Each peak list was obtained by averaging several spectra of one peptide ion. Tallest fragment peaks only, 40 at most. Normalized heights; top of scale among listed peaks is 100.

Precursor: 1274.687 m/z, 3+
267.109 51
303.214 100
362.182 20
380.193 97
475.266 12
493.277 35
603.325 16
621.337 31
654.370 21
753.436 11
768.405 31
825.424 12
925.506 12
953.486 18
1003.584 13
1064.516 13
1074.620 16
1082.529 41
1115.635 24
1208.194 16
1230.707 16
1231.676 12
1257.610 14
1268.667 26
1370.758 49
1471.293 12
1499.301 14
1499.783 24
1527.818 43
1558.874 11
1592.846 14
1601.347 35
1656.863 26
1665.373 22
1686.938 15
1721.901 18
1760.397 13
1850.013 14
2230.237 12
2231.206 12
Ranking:
- EHLIQFGGAEPVEGKPIAVYGAGTGLGVAHLVHVDKR (99%)
Modified residues: none | Formula: C173H273N49O49 | Calculated mass: 3821.0377 Da | Explained intensity: 96% | Residues the ladder does not order: G8-A9, P11-E13, G14-K15, P16-V19, G21-A22, G23-L26, G27-V28, H30-L31, H33-D35, K36-R37
Peak assignments:
267.109 51 b2
303.214 100 y2
362.182 20 b3-18
380.193 97 b3
475.266 12 b4-18
493.277 35 b4
603.325 16 b5-18
621.337 31 b5
654.370 21 y5
753.436 11 y6
768.405 31 b6
825.424 12 b7
925.506 12 y18^2
953.486 18 b9
1003.584 13 y8
1064.516 13 b10-18
1074.620 16 y9
1082.529 41 b10
1115.635 24 y22^2
1208.194 16 y24^2
1230.707 16 y11
1231.676 12 y36^3
1257.610 14 unknown
1268.667 26 precursor-18^3
1370.758 49 y27^2
1471.293 12 unknown
1499.301 14 y30^2
1499.783 24 y30^2+i
1527.818 43 y31^2
1558.874 11 y15
1592.846 14 unknown
1601.347 35 y32^2
1656.863 26 y33-17^2
1665.373 22 y33^2
1686.938 15 y17
1721.901 18 y34^2
1760.397 13 b35^2
1850.013 14 y18
2230.237 12 y22
2231.206 12 y22+i

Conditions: Organism of origin: Escherichia coli. Fragmented using HCD.